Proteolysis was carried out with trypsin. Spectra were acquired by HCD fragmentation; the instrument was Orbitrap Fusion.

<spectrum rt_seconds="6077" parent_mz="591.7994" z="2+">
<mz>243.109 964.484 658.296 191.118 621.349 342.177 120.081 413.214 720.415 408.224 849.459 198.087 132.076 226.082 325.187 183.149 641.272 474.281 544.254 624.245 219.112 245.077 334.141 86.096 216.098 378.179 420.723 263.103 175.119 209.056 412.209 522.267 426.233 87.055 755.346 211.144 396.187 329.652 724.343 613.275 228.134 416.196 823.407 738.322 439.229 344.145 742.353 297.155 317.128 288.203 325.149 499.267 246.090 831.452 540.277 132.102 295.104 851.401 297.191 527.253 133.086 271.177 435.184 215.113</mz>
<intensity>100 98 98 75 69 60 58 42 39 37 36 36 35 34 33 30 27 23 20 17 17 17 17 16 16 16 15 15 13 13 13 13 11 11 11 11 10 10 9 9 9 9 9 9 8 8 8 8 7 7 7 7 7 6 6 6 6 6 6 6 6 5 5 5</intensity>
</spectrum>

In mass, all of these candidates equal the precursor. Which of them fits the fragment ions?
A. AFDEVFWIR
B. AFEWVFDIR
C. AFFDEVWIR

A fits best. The counts of b and y ions that match are 9 for A, 5 for B and 5 for C.

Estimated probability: 99%
Assignments:
y1 +R	175.119
y2 +I	288.203
y3 +W	474.281
y4 +F	621.349
y5 +V	720.415
y6 +E	849.459
y7 +D	964.484
b2 +AF	219.112
b3 +D	334.141
y2-17	271.177
y6-18	831.452
a2	191.118
internal-DEV	344.145
imm(L/I)	86.096
imm(F)	120.081